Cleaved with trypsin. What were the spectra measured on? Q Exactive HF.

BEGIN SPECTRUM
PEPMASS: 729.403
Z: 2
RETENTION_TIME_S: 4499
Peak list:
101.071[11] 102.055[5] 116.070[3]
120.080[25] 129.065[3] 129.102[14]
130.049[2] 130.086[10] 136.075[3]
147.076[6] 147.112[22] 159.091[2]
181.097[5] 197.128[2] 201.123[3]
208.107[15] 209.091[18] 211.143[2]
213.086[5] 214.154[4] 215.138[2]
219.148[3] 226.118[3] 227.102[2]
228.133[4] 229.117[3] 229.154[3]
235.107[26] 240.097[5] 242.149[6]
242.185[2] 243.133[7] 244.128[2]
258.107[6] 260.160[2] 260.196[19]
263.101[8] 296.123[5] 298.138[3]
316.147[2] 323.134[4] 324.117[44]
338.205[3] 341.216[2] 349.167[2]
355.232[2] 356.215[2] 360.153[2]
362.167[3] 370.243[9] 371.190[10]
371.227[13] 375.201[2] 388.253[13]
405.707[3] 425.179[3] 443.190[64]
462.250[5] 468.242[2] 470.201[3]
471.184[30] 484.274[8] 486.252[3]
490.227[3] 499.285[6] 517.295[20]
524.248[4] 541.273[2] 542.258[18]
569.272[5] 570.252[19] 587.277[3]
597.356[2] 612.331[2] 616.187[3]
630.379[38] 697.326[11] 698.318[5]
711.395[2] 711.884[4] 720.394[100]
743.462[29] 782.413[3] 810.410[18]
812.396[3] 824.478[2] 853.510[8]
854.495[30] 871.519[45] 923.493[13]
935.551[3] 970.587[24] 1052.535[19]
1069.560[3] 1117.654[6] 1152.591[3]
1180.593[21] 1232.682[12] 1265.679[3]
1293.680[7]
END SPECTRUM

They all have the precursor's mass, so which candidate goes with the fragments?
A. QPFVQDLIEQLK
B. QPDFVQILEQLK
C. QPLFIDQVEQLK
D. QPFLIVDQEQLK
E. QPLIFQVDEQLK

B
Matched b and y ions: 8 for A, 12 for B, 6 for C, 6 for D and 6 for E.

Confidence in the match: 99%
Ions assigned:
a1	101.071
imm E	102.055
imm F	120.080
y1-H2O	129.102
y1-NH3	130.086
y1	147.112
b2-H2O	208.107
b2-NH3	209.091
internal PD	213.086
internal QI-CO	214.154
internal LE-CO	215.138
b2	226.118
internal VQ	228.133
internal DF-CO	235.107
internal EQ-H2O	240.097
internal QI	242.149
y2-H2O	242.185
internal LE	243.133
internal EQ	258.107
y2	260.196
internal DF	263.101
b3-H2O	323.134
b3-NH3	324.117
internal ILE-H2O	338.205
internal VQI	341.216
internal QIL	355.232
internal ILE	356.215
internal PDF	360.153
internal DFV	362.167
y3-H2O	370.243
internal LEQ	371.190
y3-NH3	371.227
internal FVQ	375.201
y3	388.253
b4-H2O	470.201
b4-NH3	471.184
internal QILE	484.274
internal DFVQ	490.227
y4-H2O	499.285
y4	517.295
b5-H2O	569.272
b5-NH3	570.252
b5	587.277
y5	630.379
b6-H2O	697.326
prec-H2O^2	720.394
y6	743.462
b7-H2O	810.410
y7-H2O	853.510
y7-NH3	854.495
y7	871.519
b8-H2O	923.493
y8	970.587
b9-H2O	1052.535
y9	1117.654
b10-H2O	1180.593
y10	1232.682
b11-H2O	1293.680